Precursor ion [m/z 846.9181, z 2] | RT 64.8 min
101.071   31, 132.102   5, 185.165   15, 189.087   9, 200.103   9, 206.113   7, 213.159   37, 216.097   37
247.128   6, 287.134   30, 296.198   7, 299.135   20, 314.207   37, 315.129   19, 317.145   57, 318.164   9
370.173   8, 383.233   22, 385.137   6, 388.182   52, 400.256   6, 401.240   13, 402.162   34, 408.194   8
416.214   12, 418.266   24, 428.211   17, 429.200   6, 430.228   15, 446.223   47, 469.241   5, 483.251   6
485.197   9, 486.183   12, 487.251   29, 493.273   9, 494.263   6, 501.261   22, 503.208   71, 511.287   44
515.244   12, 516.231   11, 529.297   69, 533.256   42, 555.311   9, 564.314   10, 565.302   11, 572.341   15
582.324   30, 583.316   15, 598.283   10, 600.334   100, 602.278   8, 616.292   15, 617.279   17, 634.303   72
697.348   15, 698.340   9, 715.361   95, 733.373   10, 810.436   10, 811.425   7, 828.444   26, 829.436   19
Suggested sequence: M(ox)FIQTEATPNPATQK
Confidence: possible, 45%
Labelled peaks: 101.071 = Imm-Q | 430.228 = y4-NH3 | 408.194 = b3

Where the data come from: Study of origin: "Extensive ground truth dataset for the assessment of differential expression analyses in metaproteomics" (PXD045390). enzyme=trypsin. Precursors were fragmented using HCD; instrument: Orbitrap Exploris 480.